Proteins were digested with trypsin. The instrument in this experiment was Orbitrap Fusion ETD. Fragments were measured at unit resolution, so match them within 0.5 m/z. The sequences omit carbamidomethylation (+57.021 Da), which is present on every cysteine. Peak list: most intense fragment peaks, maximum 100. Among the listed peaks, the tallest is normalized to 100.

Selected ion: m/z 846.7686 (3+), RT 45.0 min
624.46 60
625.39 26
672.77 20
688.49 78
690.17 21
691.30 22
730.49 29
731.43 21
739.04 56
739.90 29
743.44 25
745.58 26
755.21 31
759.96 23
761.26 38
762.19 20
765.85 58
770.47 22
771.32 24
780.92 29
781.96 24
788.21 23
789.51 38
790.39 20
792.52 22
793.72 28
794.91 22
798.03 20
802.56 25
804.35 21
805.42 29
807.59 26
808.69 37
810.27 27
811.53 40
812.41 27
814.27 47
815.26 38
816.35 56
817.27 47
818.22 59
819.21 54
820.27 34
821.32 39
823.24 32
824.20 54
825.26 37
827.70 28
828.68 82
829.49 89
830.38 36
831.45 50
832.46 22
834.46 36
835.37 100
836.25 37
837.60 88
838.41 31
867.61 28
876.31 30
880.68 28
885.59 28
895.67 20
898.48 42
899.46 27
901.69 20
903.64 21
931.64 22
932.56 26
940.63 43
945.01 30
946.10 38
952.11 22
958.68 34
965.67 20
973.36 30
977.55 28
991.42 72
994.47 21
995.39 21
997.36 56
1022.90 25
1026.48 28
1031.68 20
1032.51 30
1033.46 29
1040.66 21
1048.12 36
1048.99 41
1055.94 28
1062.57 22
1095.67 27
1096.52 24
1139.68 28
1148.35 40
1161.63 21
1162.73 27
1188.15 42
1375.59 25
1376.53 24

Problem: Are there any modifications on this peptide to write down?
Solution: Modifications to report: none.

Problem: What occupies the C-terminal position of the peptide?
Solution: Lysine, symbol K.

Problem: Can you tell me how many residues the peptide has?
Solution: Peptide length = 22 residues.

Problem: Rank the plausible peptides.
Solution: QDSSKLQENLQQLQHSTNQLAK (high, 99%)

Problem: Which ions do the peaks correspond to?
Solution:
* 743.44 = y7-H2O
* 755.21 = y13 2+
* 761.26 = y7
* 762.19 = y7 isotope
* 821.32 = b14 2+
* 898.48 = y8
* 899.46 = y8 isotope
* 940.63 = y16 2+
* 997.36 = y17 2+
* 1026.48 = y9
* 1040.66 = b18 2+
* 1139.68 = y10
* 1148.35 = y20 2+

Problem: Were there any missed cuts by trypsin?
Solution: 1, namely after K5.

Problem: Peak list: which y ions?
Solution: y7, y8, y9, y10, y13, y16, y17 and y20.

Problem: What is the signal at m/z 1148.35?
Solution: The ion observed at m/z 1148.35 is y20 2+. It represents the last 20 residues (SSKLQENLQQLQHSTNQLAK), charge 2+.

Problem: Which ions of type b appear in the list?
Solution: b14 and b18.